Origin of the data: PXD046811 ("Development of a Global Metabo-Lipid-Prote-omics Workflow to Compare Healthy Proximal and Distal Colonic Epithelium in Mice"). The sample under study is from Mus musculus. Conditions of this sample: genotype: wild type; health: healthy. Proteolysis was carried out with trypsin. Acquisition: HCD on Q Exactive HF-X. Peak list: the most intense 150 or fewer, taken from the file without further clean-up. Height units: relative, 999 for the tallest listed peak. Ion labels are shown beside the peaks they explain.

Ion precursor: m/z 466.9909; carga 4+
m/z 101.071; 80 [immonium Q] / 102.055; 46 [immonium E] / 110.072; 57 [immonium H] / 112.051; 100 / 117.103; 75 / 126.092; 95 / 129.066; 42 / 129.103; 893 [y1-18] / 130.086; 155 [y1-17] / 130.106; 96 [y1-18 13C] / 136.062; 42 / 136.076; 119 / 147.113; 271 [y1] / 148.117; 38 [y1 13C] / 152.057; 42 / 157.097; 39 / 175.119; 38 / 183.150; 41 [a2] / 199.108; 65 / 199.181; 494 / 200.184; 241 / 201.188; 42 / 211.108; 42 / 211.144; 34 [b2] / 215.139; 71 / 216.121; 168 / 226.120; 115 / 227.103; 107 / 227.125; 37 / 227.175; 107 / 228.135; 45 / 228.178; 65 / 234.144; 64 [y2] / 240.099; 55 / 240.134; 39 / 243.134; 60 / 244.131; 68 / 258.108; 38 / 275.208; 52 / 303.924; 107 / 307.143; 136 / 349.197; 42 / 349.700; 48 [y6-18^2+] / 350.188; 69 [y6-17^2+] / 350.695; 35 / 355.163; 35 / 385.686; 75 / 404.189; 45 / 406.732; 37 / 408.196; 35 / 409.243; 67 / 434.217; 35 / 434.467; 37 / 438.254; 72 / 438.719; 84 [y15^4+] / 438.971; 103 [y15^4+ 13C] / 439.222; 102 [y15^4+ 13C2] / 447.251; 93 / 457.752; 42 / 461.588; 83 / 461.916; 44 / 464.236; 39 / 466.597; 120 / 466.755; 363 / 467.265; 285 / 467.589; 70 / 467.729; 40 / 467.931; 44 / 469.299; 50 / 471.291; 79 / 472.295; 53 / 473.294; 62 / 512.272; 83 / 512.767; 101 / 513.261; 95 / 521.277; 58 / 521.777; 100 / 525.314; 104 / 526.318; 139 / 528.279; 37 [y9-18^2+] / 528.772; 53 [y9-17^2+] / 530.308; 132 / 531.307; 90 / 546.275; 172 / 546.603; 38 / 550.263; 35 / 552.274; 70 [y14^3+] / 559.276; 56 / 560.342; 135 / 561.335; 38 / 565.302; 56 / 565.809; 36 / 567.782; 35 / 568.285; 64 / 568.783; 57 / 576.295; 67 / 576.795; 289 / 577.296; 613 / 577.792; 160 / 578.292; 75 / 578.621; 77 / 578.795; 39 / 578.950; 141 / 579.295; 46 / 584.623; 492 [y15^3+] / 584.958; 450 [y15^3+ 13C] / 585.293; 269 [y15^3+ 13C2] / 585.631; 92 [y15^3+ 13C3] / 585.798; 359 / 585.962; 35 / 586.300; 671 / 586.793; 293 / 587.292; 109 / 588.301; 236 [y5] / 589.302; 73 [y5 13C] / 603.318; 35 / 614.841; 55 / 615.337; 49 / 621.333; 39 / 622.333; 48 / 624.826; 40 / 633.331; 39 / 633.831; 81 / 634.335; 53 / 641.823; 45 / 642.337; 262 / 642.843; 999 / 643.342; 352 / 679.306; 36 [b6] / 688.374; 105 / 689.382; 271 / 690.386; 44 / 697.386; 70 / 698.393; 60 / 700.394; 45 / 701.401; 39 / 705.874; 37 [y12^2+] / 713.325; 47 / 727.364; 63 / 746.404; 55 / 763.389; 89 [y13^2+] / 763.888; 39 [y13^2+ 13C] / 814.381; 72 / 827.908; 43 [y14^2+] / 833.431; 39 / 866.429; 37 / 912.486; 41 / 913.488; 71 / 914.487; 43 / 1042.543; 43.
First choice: LPEDHSLQQTKPEQSK
Reliability: highly likely, 90%
Runners-up: none close
Modifications: none; Molecular formula: C79H129N23O29; Calculated monoisotopic mass: 1863.9327 Da; Precursor mass error: +1.0 ppm; Backbone bonds with an ion: 8 of 15; Protein: Synaptotagmin-like protein 2 (Sytl2, Q99N50); Position in protein: 167-182; Taxon: Mus musculus; Neutral mass: 1863.934 Da; Residues the ladder does not order: H5-S6, L7-K11, P12-Q14